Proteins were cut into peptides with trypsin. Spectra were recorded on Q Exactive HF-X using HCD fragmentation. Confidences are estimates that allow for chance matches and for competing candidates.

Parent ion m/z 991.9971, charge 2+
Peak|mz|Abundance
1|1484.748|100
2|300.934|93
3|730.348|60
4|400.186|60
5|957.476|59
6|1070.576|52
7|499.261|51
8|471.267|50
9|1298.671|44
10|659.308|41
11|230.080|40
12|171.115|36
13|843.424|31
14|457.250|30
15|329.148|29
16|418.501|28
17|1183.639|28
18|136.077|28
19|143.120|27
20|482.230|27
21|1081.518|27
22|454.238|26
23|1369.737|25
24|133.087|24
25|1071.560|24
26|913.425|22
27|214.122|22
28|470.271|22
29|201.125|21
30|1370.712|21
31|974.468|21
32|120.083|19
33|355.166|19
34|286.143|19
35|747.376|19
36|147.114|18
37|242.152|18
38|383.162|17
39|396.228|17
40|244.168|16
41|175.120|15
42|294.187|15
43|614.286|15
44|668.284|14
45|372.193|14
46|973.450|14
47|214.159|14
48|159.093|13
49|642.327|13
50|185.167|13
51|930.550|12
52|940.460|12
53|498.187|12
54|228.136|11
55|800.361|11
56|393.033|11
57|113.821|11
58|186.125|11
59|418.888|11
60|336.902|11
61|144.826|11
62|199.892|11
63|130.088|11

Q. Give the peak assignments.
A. 147.114 = y(1) +K, 294.187 = y(2) +F, 457.250 = y(3) +Y, 659.308 = y(5) +SD, 730.348 = y(6) +A, 843.424 = y(7) +I, 957.476 = y(8) +N, 1070.576 = y(9) +L, 1183.639 = y(10) +L, 1298.671 = y(11) +D, 1369.737 = y(12) +A, 1484.748 = y(13) +D, 171.115 = b(2) +AV, 286.143 = b(3) +D, 400.186 = b(4) +N, 499.261 = b(5) +V, 614.286 = b(6) +D, 800.361 = b(8) +AD, 913.425 = b(9) +L, 130.088 = y(1)-17, 940.460 = y(8)-17, 383.162 = b(4)-17, 482.230 = b(5)-17, 668.284 = b(7)-17, 143.120 = a(2), 372.193 = a(4), 186.125 = int(NV-28), 214.122 = int(NV), 228.136 = int(LN), 230.080 = int(DN), 329.148 = int(VDN), 120.083 = imm F, 136.077 = imm Y

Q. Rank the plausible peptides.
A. {"AVDNVDADLLNIASDYFK": "firm, 99%"}